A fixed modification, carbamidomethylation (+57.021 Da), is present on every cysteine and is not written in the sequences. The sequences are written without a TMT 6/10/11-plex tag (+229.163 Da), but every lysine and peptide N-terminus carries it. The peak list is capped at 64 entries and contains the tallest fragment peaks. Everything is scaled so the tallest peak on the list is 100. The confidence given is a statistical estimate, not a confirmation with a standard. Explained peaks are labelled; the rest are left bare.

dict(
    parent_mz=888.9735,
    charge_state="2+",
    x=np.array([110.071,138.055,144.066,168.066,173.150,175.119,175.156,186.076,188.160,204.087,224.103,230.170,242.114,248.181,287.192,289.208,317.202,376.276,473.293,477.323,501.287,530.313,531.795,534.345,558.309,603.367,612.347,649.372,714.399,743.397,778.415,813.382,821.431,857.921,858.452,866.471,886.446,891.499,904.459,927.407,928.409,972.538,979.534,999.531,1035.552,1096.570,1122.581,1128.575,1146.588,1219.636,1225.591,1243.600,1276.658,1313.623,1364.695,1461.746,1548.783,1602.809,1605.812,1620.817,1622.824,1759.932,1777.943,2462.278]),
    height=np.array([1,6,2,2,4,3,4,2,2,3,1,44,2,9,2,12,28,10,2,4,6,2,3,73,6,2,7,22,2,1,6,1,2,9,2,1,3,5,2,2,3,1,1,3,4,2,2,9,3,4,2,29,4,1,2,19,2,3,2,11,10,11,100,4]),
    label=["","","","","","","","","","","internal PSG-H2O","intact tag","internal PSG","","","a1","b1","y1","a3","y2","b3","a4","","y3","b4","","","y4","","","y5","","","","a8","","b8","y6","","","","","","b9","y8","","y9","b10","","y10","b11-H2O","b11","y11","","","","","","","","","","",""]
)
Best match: SPSGPSGSLEN[Deamidated]GTK
Assignment confidence: 99%
Mods: deamidation on N11
Molecular formula: C69[13C]8H127N17[15N]2O28
Precursor mass error: +1.0 ppm
Order taken from the database: P2-S3, G7-S8

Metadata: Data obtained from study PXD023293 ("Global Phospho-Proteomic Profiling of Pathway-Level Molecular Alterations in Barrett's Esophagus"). The sample material stems from Homo sapiens. Digestion was done with trypsin. Instrument = Q Exactive HF-X. Where isotope peaks gave a fragment's charge, it was converted to its singly charged m/z.